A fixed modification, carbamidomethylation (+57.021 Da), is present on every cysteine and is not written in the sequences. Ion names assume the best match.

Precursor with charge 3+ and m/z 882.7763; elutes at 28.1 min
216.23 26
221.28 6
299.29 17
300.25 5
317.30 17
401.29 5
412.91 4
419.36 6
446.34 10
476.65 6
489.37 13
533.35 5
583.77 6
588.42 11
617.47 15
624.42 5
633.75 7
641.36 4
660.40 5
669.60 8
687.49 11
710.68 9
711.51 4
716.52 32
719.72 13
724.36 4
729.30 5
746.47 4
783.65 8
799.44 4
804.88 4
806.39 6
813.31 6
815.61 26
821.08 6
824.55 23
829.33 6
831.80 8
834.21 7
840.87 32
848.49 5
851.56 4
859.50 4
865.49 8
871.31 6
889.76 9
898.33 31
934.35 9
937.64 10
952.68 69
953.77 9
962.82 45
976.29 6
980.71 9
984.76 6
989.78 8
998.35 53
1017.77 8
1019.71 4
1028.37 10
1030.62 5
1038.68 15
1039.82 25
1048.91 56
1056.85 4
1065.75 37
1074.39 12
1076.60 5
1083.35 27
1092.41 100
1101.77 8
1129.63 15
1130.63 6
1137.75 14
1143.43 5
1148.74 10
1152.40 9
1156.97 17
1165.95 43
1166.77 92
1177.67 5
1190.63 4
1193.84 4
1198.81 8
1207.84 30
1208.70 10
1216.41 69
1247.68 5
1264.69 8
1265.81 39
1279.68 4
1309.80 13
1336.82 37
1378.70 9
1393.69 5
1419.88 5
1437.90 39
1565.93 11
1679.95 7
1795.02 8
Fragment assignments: y4 (489.37), y5 +Q (617.47), y6 +V (716.52), y7 +V (815.61), y8 +H (952.68), y9 +I (1065.75), y10 +T (1166.77), y11 +V (1265.81), y12 +A (1336.82), y13 +T (1437.90), y13++ (719.72), y14 +Q (1565.93), y14++ (783.65), y15 +N (1679.95), y15++ (840.87), y16 +D (1795.02), y16++ (898.33), y17++ +E (962.82), y18++ +A (998.35), y19++ +T (1048.91), y20++ +S (1092.41), y21++ +F (1165.95), y22++ +T (1216.41), b2 +SQ (216.23), b3 +T (317.30), y10-H2O (1148.74), y13-H2O (1419.88), y13-H2O++ (710.68), y15-H2O++ (831.80), y19-H2O++ (1039.82), y20-H2O++ (1083.35), b3-H2O (299.29), b4-H2O (446.34), a8 (824.55), y8 isotope (953.77)
Matches:
1. SQTFSTAEDNQTAVTIHVVQGERK (firm, 99%)
PTMs: none | Mass error: +1.0 ppm | Explained intensity: 69% | Backbone bonds with an ion: 19 of 23 | Observed mass: 2645.307 Da

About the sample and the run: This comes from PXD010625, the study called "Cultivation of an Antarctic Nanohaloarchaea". Sample details: run type: fraction series; organism: Candidatus Nanohaloarchaeum antarcticus with Halorubrum lacusprofundi (enrichment co-culture); material: cells (whole cell protein extract); extract: SDS-PAGE gel slice, in-gel trypsin digest; fraction: gel slice 52-95 kDa. The protease here was trypsin. Instrument used: Orbitrap Fusion Lumos. Fragment tolerance: 0.5 m/z.